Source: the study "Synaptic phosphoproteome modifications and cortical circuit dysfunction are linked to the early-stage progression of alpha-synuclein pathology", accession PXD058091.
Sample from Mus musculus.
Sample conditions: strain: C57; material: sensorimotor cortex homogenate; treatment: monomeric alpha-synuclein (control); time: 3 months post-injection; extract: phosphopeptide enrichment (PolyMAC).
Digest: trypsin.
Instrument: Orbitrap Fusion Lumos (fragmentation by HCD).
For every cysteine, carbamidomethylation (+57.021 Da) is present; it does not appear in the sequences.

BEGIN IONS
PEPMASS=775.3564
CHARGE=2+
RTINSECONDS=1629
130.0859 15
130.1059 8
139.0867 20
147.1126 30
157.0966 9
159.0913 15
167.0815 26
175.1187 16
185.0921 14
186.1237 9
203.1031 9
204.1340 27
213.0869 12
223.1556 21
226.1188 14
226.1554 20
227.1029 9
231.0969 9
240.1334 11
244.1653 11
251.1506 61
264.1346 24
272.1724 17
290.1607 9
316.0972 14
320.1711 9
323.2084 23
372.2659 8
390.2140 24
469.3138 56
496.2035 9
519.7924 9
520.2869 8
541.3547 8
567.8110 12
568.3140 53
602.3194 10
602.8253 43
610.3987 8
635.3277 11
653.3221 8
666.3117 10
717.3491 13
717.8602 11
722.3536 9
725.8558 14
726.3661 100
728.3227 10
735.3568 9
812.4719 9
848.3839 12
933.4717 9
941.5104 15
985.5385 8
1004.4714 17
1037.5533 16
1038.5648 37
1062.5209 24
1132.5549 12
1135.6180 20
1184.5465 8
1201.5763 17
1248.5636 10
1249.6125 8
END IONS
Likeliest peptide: HLS(+79.97)KGVEAEEWGK 99%
Calculated mass: 1548.6974 Da
Precursor error: +0.6 ppm
Matched intensity: 36%
Bond coverage: 7 of 12
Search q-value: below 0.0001
Neutral mass: 1548.698 Da
Residues whose order the peaks leave open: H1-L2, G5-V6, E7-E10
What each peak is: 130.0859 = y1-NH3, 147.1126 = y1, 159.0913 = immonium W, 186.1237 = y2-H2O, 204.1340 = y2, 223.1556 = a2, 251.1506 = b2, 320.1711 = b3-H3PO4, 390.2140 = y3, 653.3221 = b12-H3PO4++, 726.3661 = precursor-H3PO4++, 848.3839 = y7, 933.4717 = b9-H3PO4, 1004.4714 = y9, 1062.5209 = b10-H3PO4, 1132.5549 = y10, 1201.5763 = y11-H3PO4